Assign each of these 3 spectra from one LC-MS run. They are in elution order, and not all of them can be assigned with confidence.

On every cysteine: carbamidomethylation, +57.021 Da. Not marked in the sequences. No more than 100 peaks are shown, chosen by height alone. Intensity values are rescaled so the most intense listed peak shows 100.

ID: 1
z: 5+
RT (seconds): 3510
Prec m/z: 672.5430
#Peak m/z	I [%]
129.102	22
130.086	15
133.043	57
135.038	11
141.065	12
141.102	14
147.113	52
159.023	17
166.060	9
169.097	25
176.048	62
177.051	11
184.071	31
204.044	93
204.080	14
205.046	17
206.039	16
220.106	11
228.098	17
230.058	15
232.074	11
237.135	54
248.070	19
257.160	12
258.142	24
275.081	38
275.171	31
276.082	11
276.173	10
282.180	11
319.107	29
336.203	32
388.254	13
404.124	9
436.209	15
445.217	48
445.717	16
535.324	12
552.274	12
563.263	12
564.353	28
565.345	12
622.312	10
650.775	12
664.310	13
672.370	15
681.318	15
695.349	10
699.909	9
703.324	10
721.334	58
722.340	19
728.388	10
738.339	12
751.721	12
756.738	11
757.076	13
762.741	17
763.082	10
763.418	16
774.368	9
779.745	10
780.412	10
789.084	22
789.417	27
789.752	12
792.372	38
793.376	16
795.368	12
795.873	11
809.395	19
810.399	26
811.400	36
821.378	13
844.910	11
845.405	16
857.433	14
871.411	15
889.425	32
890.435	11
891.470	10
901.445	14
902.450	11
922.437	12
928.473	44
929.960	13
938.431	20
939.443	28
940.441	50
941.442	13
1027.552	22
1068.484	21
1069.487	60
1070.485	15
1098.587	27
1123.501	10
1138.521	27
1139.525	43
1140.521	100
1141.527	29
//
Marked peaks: -
Peptide matches: unassigned
Neutral mass: 3357.679 Da

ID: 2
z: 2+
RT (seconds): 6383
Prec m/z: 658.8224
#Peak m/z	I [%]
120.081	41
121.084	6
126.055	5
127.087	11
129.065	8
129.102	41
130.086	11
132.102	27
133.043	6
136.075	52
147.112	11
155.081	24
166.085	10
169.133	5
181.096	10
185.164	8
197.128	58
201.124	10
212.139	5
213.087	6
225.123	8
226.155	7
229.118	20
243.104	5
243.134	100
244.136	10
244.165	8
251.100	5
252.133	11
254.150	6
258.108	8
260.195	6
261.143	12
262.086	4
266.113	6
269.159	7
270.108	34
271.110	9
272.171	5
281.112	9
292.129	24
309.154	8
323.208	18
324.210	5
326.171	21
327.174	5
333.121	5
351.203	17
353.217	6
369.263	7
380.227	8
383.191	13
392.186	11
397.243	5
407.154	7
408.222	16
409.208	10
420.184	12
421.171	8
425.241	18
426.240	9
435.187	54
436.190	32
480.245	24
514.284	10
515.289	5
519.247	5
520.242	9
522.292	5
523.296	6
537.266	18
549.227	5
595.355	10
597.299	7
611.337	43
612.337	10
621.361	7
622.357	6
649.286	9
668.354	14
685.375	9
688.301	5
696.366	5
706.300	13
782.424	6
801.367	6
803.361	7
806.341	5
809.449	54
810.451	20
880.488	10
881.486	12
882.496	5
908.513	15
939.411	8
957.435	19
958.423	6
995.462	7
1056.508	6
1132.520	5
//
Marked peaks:
132.102	y1 +I
261.143	y2 +E
514.284	y5 +PGV
611.337	y6 +P
668.354	y7 +G
229.118	b2 +LD
392.186	b3 +Y
520.242	b4 +Q
649.286	b5 +E
706.300	b6 +G
803.361	b7 +P
957.435	b9 +PG
1056.508	b10 +V
243.134	y2-18
688.301	b6-18
939.411	b9-18
201.124	a2
252.133	internal GPP
254.150	internal PGV
309.154	internal GPPG
351.203	internal PPGV
383.191	internal PGVE
407.154	internal DYQ
421.171	internal YQE
480.245	internal PPGVE
136.075	imm Y
244.136	y2-18 13C
515.289	y5 13C
612.337	y6 13C
Peptide matches:
1. LDYQEGPPGVEI: 0.99
Precursor error: +0.5 ppm; Explained intensity: 36%; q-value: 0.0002; Source protein: Inter-alpha-trypsin inhibitor heavy chain H4 (ITIH4, Q14624); Residues: 912-923; Taxon: Homo sapiens; Neutral mass: 1315.630 Da

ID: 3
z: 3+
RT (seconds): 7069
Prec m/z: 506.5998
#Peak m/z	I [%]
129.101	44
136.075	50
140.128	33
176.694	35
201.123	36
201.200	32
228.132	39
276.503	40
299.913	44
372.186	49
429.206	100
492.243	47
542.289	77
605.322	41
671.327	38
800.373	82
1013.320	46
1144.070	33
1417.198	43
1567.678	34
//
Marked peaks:
372.186	y4
429.206	y5 +G
542.289	y6 +I
671.327	y7 +E
800.373	y8 +E
492.243	b4
605.322	b5 +I
129.101	y1-18
228.132	internal LN
136.075	imm Y
Peptide matches:
1. YTLNILEEIGGGQ[Ammonia-loss]K: 0.70
Neutral mass: 1516.778 Da

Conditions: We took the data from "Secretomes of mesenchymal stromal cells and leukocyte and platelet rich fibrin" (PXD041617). organism=Homo sapiens. The sample: material: L-PRF conditioned medium; extract: conditioned medium, 3 kDa ultrafiltration. Peptides were produced with trypsin as the protease. Precursors were fragmented using HCD; instrument: LTQ Orbitrap Elite.